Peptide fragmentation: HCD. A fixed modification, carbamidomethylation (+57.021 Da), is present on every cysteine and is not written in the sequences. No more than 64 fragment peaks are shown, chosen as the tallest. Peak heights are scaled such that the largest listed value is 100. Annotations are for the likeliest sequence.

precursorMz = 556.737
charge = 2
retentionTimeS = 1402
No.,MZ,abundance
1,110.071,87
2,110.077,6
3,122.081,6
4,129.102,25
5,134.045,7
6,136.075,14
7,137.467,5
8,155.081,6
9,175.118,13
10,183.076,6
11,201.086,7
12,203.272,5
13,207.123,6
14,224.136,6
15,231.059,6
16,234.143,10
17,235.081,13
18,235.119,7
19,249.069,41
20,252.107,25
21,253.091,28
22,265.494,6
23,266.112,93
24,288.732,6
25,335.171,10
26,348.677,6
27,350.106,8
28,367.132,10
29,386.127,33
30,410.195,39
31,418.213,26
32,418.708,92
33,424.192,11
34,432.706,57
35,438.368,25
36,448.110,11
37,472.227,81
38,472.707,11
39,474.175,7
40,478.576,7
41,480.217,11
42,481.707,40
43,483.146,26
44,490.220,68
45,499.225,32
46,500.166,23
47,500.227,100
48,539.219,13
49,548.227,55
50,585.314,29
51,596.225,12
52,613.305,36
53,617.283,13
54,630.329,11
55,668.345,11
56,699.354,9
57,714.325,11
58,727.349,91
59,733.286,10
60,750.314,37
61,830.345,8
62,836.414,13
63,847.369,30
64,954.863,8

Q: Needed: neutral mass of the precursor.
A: Evaluating 2 × (m/z − 1.00728) gives 1111.459 Da.

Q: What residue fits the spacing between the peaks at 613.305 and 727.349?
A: Gap: 114.044 | Match: asparagine (N) | Residue mass: 114.043

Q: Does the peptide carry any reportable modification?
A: Yes, specifically cyclisation to pyroglutamate on the N-terminus.

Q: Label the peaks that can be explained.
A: 134.045 is y1; 249.069 is y2; 386.127 is y3; 500.166 is y4; 750.314 is y6; 847.369 is y7; 424.192 is y7(2+); 472.707 is y8(2+); 266.112 is b3; 500.227 is b5; 613.305 is b6; 727.349 is b7; 432.706 is b8(2+); 490.220 is b9(2+); 231.059 is y2-18; 483.146 is y4-17; 596.225 is y5-17; 733.286 is y6-17; 830.345 is y7-17; 481.707 is b9-17(2+); 472.227 is a5; 585.314 is a6; 699.354 is a7; 548.227 is precursor-17(2+); 155.081 is internal GP; 207.123 is internal PH-28; 235.119 is internal PH; 252.107 is internal NH; 253.091 is internal HD; 367.132 is internal NHD; 480.217 is internal INHD; 714.325 is internal PHINHD; 110.071 is immonium H

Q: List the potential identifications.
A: [-17.0265]-QGPPHINHDD - 99%